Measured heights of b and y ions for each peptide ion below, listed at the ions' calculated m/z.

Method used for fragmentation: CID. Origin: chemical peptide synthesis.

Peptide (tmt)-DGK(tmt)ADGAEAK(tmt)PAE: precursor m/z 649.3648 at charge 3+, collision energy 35
316.150 ... 3 = y3
345.197 ... 6 = b1
380.242 ... 2 = b3(2+)
402.219 ... 2 = b2
415.760 ... 2 = b4(2+)
437.248 ... 2 = y6(2+)
473.274 ... 100 = b5(2+)
501.785 ... 2 = b6(2+)
537.303 ... 6 = b7(2+)
558.790 ... 1 = y9(2+)
594.309 ... 3 = y10(2+)
601.825 ... 15 = b8(2+)
637.343 ... 7 = b9(2+)
673.408 ... 4 = y4
744.445 ... 6 = y5
801.449 ... 17 = y12(2+)
815.972 ... 11 = b10(2+)
873.488 ... 2 = y6
900.017 ... 2 = b12(2+)
944.525 ... 1 = y7
945.541 ... 3 = b5
1001.547 ... 27 = y8
1002.562 ... 14 = b6
1116.573 ... 1 = y9

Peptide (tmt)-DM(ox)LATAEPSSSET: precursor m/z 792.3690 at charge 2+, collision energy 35
345.197 ... 2 = b1
492.233 ... 1 = b2
605.317 ... 3 = b3
607.257 ... 52 = y6
676.354 ... 14 = b4
736.300 ... 13 = y7
777.401 ... 8 = b5
807.337 ... 3 = y8
848.439 ... 23 = b6
908.384 ... 11 = y9
977.481 ... 100 = b7
979.421 ... 4 = y10
1161.566 ... 3 = b9
1239.541 ... 2 = y12
1248.598 ... 4 = b10
1335.630 ... 5 = b11

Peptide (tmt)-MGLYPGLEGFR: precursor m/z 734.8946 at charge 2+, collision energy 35
361.211 ... 20 = b1
379.209 ... 45 = y3
418.232 ... 22 = b2
469.740 ... 1 = y8(2+)
508.251 ... 4 = y4
531.316 ... 59 = b3
621.336 ... 2 = y5
678.357 ... 5 = y6
694.380 ... 100 = b4
775.410 ... 84 = y7
791.432 ... 2 = b5
848.454 ... 12 = b6
938.473 ... 42 = y8
961.538 ... 16 = b7
1051.557 ... 11 = y9
1090.580 ... 53 = b8
1108.579 ... 56 = y10
1147.602 ... 11 = b9
1294.670 ... 14 = b10

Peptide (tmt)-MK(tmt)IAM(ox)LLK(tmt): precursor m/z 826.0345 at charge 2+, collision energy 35
361.211 ... 11 = b1
375.243 ... 7 = y4(2+)
376.276 ... 100 = y1
410.762 ... 3 = y5(2+)
451.799 ... 5 = b4(2+)
489.360 ... 42 = y2
525.316 ... 7 = b5(2+)
581.858 ... 17 = b6(2+)
602.444 ... 31 = y3
638.400 ... 24 = b7(2+)
645.933 ... 22 = y7(2+)
718.469 ... 73 = b2
749.479 ... 42 = y4
831.553 ... 36 = b3
902.590 ... 40 = b4
933.600 ... 17 = y6
1049.625 ... 18 = b5
1162.709 ... 20 = b6
1275.793 ... 55 = b7
1290.858 ... 14 = y7

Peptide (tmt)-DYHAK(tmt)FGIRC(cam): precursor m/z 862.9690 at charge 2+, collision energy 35
335.150 ... 1 = y2
345.197 ... 11 = b1
505.255 ... 3 = y4
508.260 ... 5 = b2
537.311 ... 1 = b5(2+)
540.813 ... 2 = y7(2+)
609.342 ... 4 = y8(2+)
610.845 ... 9 = b6(2+)
639.356 ... 7 = b7(2+)
645.319 ... 10 = b3
652.324 ... 7 = y5
690.874 ... 100 = y9(2+)
695.898 ... 10 = b8(2+)
716.357 ... 5 = b4
773.948 ... 56 = b9(2+)
1009.581 ... 8 = y6
1073.614 ... 7 = b5
1080.619 ... 11 = y7
1217.677 ... 8 = y8
1220.683 ... 4 = b6
1277.704 ... 2 = b7
1380.741 ... 11 = y9
1390.788 ... 3 = b8

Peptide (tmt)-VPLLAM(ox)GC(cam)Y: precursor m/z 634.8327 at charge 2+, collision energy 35
329.239 ... 74 = b1
342.112 ... 11 = y2
399.133 ... 23 = y3
539.375 ... 41 = b3
546.169 ... 47 = y4
617.206 ... 60 = y5
652.460 ... 64 = b4
723.497 ... 62 = b5
730.290 ... 34 = y6
870.532 ... 60 = b6
927.553 ... 18 = b7
940.427 ... 100 = y8
1087.584 ... 4 = b8

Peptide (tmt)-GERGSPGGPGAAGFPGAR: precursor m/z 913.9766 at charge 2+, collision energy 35
400.230 ... 12 = y4
416.234 ... 9 = b2
512.772 ... 3 = b9(2+)
541.283 ... 3 = b10(2+)
547.299 ... 6 = y5
572.335 ... 27 = b3
576.802 ... 3 = b11(2+)
604.320 ... 15 = y6
612.320 ... 9 = b12(2+)
628.313 ... 12 = y15(2+)
629.357 ... 18 = b4
640.831 ... 15 = b13(2+)
675.357 ... 45 = y7
706.363 ... 100 = y16(2+)
714.365 ... 30 = b14(2+)
716.389 ... 36 = b5
746.394 ... 3 = y8
762.891 ... 3 = b15(2+)
770.884 ... 9 = y17(2+)
791.402 ... 21 = b16(2+)
803.416 ... 12 = y9
813.442 ... 9 = b6
826.921 ... 82 = b17(2+)
870.463 ... 45 = b7
927.485 ... 9 = b8
957.490 ... 6 = y11
1014.512 ... 3 = y12
1081.559 ... 3 = b10
1111.564 ... 48 = y13
1152.596 ... 3 = b11
1198.596 ... 15 = y14
1223.633 ... 15 = b12
1255.618 ... 42 = y15
1280.654 ... 21 = b13
1411.719 ... 3 = y16
1427.723 ... 27 = b14
1652.834 ... 21 = b17

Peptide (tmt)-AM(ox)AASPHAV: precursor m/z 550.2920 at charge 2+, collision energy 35
326.182 ... 3 = y3
423.235 ... 8 = y4
456.234 ... 100 = b7(2+)
491.753 ... 94 = b8(2+)
510.267 ... 3 = y5
519.280 ... 25 = b3
590.317 ... 5 = b4
677.349 ... 21 = b5
774.402 ... 2 = b6
911.461 ... 1 = b7

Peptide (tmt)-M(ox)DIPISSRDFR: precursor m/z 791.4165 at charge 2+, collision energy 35
322.187 ... 94 = y2
492.233 ... 31 = b2
545.804 ... 12 = y9(2+)
605.317 ... 12 = b3
977.516 ... 12 = y8
1090.600 ... 44 = y9
1145.619 ... 6 = b8
1260.646 ... 100 = b9

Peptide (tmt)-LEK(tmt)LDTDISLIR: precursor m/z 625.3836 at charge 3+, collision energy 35
343.254 ... 3 = b1
401.287 ... 4 = y3
415.281 ... 7 = b3(2+)
471.823 ... 5 = b4(2+)
472.297 ... 11 = b2
488.319 ... 3 = y4
529.337 ... 100 = b5(2+)
579.860 ... 5 = b6(2+)
601.403 ... 69 = y5
637.374 ... 70 = b7(2+)
693.916 ... 14 = b8(2+)
701.927 ... 13 = y10(2+)
716.430 ... 3 = y6
737.432 ... 23 = b9(2+)
766.448 ... 13 = y11(2+)
793.974 ... 29 = b10(2+)
817.478 ... 46 = y7
850.516 ... 21 = b11(2+)
932.505 ... 5 = y8
1045.589 ... 4 = y9

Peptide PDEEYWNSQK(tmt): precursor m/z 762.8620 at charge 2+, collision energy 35
342.130 ... 15 = b3
376.276 ... 40 = y1
471.172 ... 23 = b4
504.334 ... 32 = y2
527.780 ... 2 = y6(2+)
591.366 ... 70 = y3
592.301 ... 14 = y7(2+)
634.235 ... 35 = b5
656.822 ... 4 = y8(2+)
705.409 ... 90 = y4
714.336 ... 3 = y9(2+)
820.315 ... 31 = b6
891.489 ... 100 = y5
934.358 ... 12 = b7
1021.390 ... 8 = b8
1054.552 ... 44 = y6
1149.448 ... 10 = b9
1183.594 ... 8 = y7
1312.637 ... 4 = y8

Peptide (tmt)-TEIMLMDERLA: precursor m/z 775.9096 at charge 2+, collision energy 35
331.218 ... 7 = b1
359.240 ... 10 = y3
460.260 ... 14 = b2
488.283 ... 83 = y4
489.741 ... 14 = y8(2+)
546.283 ... 2 = y9(2+)
573.345 ... 14 = b3
603.310 ... 7 = y5
610.804 ... 5 = y10(2+)
674.844 ... 62 = b9(2+)
704.385 ... 74 = b4
731.386 ... 21 = b10(2+)
734.350 ... 10 = y6
817.469 ... 21 = b5
847.434 ... 7 = y7
948.510 ... 10 = b6
978.475 ... 12 = y8
1063.536 ... 100 = b7
1091.559 ... 7 = y9
1192.579 ... 7 = b8
1220.601 ... 5 = y10

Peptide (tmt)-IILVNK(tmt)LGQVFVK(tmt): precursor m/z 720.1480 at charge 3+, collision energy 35
311.710 ... 1 = y3(2+)
343.254 ... 30 = b1
361.244 ... 1 = y4(2+)
376.276 ... 43 = y1
453.784 ... 1 = y6(2+)
456.338 ... 25 = b2
475.344 ... 21 = y2
510.326 ... 1 = y7(2+)
569.422 ... 25 = b3
570.399 ... 34 = b6(2+)
622.413 ... 44 = y3
626.941 ... 55 = b7(2+)
655.452 ... 44 = b8(2+)
668.491 ... 25 = b4
688.955 ... 20 = y8(2+)
745.977 ... 18 = y9(2+)
769.016 ... 35 = b10(2+)
782.534 ... 4 = b5
795.511 ... 32 = y10(2+)
842.550 ... 37 = b11(2+)
849.540 ... 13 = y5
852.053 ... 47 = y11(2+)
892.084 ... 21 = b12(2+)
906.561 ... 33 = y6
908.595 ... 100 = y12(2+)
1019.645 ... 11 = y7
1252.876 ... 2 = b7
1309.897 ... 2 = b8
1437.956 ... 2 = b9

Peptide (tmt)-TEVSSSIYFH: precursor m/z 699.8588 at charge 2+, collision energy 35
303.145 ... 22 = y2
331.218 ... 1 = b1
460.260 ... 7 = b2
466.208 ... 16 = y3
534.753 ... 1 = y9(2+)
559.329 ... 9 = b3
579.293 ... 3 = y4
646.361 ... 9 = b4
666.325 ... 10 = y5
733.393 ... 5 = b5
753.357 ... 3 = y6
820.425 ... 27 = b6
840.389 ... 6 = y7
933.509 ... 58 = b7
939.457 ... 4 = y8
1068.500 ... 5 = y9
1096.572 ... 90 = b8
1243.641 ... 100 = b9